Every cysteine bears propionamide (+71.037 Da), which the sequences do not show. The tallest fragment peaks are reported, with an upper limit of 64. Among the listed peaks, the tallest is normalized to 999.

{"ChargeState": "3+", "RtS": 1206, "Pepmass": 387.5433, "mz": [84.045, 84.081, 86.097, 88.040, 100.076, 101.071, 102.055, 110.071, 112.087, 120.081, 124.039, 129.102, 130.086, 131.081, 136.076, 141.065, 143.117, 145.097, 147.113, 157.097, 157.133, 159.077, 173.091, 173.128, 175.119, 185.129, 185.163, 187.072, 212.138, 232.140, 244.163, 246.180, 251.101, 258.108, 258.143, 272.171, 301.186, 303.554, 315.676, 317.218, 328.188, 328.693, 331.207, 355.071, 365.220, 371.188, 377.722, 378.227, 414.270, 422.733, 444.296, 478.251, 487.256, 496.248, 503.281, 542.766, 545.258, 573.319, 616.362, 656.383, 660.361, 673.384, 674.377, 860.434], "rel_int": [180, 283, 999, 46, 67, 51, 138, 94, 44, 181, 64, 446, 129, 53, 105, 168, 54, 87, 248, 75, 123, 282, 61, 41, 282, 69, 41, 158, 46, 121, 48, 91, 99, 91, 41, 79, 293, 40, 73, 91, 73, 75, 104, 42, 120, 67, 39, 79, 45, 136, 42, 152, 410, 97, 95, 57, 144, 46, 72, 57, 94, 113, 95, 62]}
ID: ATKEDIDAAVK
Certainty: 99%
Chemical formula: C49H85N13O19
Monoisotopic mass: 1159.6085 Da
Error: -0.3 ppm
Residues whose order the peaks leave open: A1-T2, E4-D5, D7-A8
Ions assigned: immonium E-18 at 84.045, immonium K-17 at 84.081, immonium L/I at 86.097, immonium D at 88.040, immonium E at 102.055, y1-18 at 129.102, y1-17 at 130.086, a2 at 145.097, y1 at 147.113, b2 at 173.091, y2 at 246.180, internal DAA at 258.108, b3 at 301.186, y3 at 317.218, y5 at 503.281, b5 at 545.258, y6 at 616.362, y8 at 860.434

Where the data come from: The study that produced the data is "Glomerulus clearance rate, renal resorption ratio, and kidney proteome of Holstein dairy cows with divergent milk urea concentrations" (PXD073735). Taxonomy: Bos taurus. Sample details: strain: German Holstein; material: kidney cortex and medulla; medium: total mixed ration, 15% crude protein. Cleavage enzyme: trypsin. These spectra were measured on Q Exactive HF.